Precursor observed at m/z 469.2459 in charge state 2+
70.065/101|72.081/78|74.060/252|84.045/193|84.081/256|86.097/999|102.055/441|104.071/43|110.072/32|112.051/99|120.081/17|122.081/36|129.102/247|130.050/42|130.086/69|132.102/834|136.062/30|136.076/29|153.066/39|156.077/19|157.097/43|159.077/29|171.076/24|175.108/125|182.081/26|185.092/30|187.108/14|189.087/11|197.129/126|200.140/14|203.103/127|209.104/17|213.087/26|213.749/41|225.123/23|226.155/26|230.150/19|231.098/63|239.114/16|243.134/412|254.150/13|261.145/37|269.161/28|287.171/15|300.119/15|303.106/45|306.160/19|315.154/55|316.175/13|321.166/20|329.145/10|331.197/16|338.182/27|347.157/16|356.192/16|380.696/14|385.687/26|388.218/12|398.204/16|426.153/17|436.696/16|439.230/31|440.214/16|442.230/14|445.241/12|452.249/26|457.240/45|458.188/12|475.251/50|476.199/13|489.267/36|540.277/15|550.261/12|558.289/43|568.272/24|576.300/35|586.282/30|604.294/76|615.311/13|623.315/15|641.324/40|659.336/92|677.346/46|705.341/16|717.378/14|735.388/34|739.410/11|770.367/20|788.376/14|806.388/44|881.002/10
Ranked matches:
- TTKGTSTEL, probability 99%
Chemical formula: C38H68N10O17; Calculated monoisotopic mass: 936.4764 Da; Share of listed intensity explained: 68%; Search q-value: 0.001; Precursor neutral mass: 936.477 Da; Residues whose order the peaks leave open: none
Annotation: y(1) = 132.10 | y(2) = 261.15 | y(7) = 735.39 | b(2) = 203.10 | b(3) = 331.20 | b(4) = 388.22 | b(5) = 489.27 | b(6) = 576.30 | b(7) = 677.35 | b(8) = 806.39 | y(2)-H2O = 243.13 | y(7)-H2O = 717.38 | b(2)-H2O = 185.09 | b(6)-H2O = 558.29 | b(7)-H2O = 659.34 | b(8)-H2O = 788.38 | a(1) = 74.06 | a(2) = 175.11 | int GT = 159.08 | int TS-H2O = 171.08 | int TS = 189.09 | int TE-H2O = 213.09 | int TK = 230.15 | int TE = 231.10 | int TKG-H2O = 269.16 | int TKG = 287.17 | int GTST = 347.16 | E-H2O immonium = 84.05 | K-NH3 immonium = 84.08 | L/I immonium = 86.10 | E immonium = 102.06

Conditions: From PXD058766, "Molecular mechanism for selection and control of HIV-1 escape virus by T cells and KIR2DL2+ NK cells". Species in the dataset: Homo sapiens and Human immunodeficiency virus 1. Sample details: strain: CD4.221-C*12:02; material: B lymphoblastoid cells; treatment: HIV-1 NL4-3 PolV472A infection; genotype: virus Pol V472A mutant; time: 3 days post infection; extract: HLA class I peptides (W6/32 immunoprecipitation); fraction: odd fraction pool. Digestion: none; peptides measured without protease treatment. The mass spectrometer used for acquisition was Q Exactive HF.